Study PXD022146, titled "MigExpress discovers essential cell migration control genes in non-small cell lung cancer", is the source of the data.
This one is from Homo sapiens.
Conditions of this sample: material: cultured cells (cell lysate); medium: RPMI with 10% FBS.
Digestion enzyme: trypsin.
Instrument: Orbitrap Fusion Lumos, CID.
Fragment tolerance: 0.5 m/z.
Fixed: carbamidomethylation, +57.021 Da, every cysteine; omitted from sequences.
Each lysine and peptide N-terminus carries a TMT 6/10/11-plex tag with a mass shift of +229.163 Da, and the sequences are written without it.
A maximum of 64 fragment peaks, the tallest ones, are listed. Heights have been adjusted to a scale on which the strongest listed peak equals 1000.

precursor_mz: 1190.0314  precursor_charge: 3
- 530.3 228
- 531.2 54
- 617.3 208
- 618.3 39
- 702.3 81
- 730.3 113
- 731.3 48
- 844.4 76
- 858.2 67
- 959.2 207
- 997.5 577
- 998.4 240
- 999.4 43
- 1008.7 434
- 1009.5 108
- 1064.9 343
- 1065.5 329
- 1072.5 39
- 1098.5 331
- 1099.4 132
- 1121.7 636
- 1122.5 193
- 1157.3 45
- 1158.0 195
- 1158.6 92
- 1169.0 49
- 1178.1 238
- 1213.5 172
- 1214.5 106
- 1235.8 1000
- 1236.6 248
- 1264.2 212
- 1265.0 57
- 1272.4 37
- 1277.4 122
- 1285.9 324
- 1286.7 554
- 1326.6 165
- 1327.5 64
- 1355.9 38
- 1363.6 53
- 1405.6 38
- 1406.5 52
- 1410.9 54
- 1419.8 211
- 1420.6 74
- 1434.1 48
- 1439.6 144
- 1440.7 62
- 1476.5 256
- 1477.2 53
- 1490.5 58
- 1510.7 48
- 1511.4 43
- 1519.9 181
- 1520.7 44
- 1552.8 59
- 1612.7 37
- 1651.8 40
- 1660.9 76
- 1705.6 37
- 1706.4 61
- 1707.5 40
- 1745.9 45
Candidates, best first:
1. CQALGVITEKETQVILLDTPGIISPGK (0.99)
Modified residues: only the fixed ones
Monoisotopic mass: 3567.0566 Da
Explained intensity: 74%
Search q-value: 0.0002
Protein match: GTPase Era, mitochondrial (ERAL1, O75616)
Location: 150-176
Organism: Homo sapiens
Measured neutral mass: 3567.072 Da
Residues the ladder does not order: C1-A3, G5-V6, I7-T8, E9-E11, T12-Q13, P20-G21, P25-K27
Labelled peaks: 530.3 is y3+ +PGK; 617.3 is y4+ +S; 730.3 is y5+ +I; 997.5 is y8+ +PGI; 1098.5 is y9+ +T; 1213.5 is y10+ +D; 1326.6 is y11+ +L; 1439.6 is y12+ +L; 1552.8 is y13+ +I; 1651.8 is y14+ +V; 1355.9 is y21++; 1490.5 is y24++ +LGV; 702.3 is b4+; 858.2 is b6+ +GV; 1072.5 is b8+ +IT; 844.4 is b11++ +EKE; 959.2 is b13++ +TQ; 1008.7 is b14++ +V; 1064.9 is b15++ +I; 1121.7 is b16++ +L; 1178.1 is b17++ +L; 1235.8 is b18++ +D; 1286.7 is b19++ +T; 1363.6 is b21++ +PG; 1419.8 is b22++ +I; 1476.5 is b23++ +I; 1519.9 is b24++ +S; 1169.0 is b17-H2O++; 1277.4 is b19-H2O++; 1510.7 is b24-H2O++; 531.2 is y3+ isotope; 618.3 is y4+ isotope; 731.3 is y5+ isotope; 998.4 is y8+ isotope; 1099.4 is y9+ isotope; 1214.5 is y10+ isotope; 1327.5 is y11+ isotope; 1440.7 is y12+ isotope